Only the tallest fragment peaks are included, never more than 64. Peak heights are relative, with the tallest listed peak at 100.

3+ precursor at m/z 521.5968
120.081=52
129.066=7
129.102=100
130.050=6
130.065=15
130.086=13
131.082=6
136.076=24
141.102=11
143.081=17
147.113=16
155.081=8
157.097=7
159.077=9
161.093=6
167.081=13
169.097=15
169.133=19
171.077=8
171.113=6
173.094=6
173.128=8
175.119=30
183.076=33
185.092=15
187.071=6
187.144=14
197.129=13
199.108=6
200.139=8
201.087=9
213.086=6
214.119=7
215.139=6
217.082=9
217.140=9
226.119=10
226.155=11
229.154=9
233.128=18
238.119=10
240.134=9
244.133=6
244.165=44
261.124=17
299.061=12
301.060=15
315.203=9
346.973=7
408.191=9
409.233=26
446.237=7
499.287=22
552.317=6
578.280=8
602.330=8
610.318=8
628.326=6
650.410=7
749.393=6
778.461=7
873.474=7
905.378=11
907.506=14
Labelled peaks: 147.113 -> y1 +K; 244.165 -> y2 +P; 315.203 -> y3 +A; 499.287 -> y5 +PS; 628.326 -> y6 +E; 143.081 -> b2 +AA; 214.119 -> b3 +A; 602.330 -> b6 +KPY; 749.393 -> b7 +F; 129.102 -> y1-H2O; 130.086 -> y1-NH3; 226.155 -> y2-H2O; 610.318 -> y6-H2O; 408.191 -> PYF internal; 120.081 -> imm(F); 136.076 -> imm(Y)
Candidate: AAAKPYFADEPSAPK
Est. probability: 0.90
Lower-ranked matches: none close
Modified residues: none
Formula: C72H107N17O22
Observed mass: 1561.769 Da
Residues whose order the peaks leave open: K4-Y6, A8-D9, P11-S12

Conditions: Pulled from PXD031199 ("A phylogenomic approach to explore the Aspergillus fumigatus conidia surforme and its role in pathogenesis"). Conditions of this sample: material: conidial surface peptides (trypsin shaving); medium: potato dextrose agar. Protease: trypsin. Spectra were acquired on Q Exactive HF.